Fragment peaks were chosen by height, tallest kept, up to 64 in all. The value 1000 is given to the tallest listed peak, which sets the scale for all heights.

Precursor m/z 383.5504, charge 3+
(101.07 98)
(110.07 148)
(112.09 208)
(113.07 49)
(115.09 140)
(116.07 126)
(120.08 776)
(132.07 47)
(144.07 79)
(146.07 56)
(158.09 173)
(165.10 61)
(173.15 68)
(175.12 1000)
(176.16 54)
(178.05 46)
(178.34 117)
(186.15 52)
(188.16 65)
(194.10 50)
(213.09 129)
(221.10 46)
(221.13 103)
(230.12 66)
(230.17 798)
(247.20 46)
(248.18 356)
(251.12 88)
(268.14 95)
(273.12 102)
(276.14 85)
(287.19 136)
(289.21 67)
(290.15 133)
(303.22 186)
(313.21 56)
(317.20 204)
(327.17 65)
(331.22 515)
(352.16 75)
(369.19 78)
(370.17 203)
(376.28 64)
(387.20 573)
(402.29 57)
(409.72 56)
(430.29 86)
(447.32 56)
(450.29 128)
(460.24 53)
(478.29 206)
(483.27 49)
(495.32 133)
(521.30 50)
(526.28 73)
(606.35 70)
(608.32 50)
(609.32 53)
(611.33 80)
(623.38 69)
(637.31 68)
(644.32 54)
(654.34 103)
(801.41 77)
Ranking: {"[+229.1629]-TFQRPDR": "near certain"}
Mods: a TMT 6/10/11-plex tag on the N-terminus
Elemental formula: C47[13C]4H82N15[15N]O14
Error: -0.6 ppm
Intensity explained: 63%
Order not fixed by the main ion series: none
Ions assigned: 175.12 (y1) | 230.17 (intact tag) | 120.08 (F immonium) | 387.20 (y3) | 331.22 (b1) | 112.09 (R-NH3 immonium) | 478.29 (b2) | 370.17 (y3-NH3) | 303.22 (a1) | 158.09 (y1-NH3) | 290.15 (y2) | 213.09 (int. PD) | 450.29 (a2) | 654.34 (y5-NH3) | 273.12 (y2-NH3) | 101.07 (Q immonium) | 276.14 (int. FQ) | 369.19 (y3-H2O) | 801.41 (y6-NH3) | 526.28 (y4-NH3) | 606.35 (b3) | 409.72 (y6++) | 194.10 (y3++)

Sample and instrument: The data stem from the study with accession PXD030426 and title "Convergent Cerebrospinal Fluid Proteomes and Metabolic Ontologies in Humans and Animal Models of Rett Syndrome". The study covers Homo sapiens and Rattus norvegicus. For digestion, trypsin was used. Peptides were fragmented with HCD and the spectra were recorded on Orbitrap Fusion Lumos.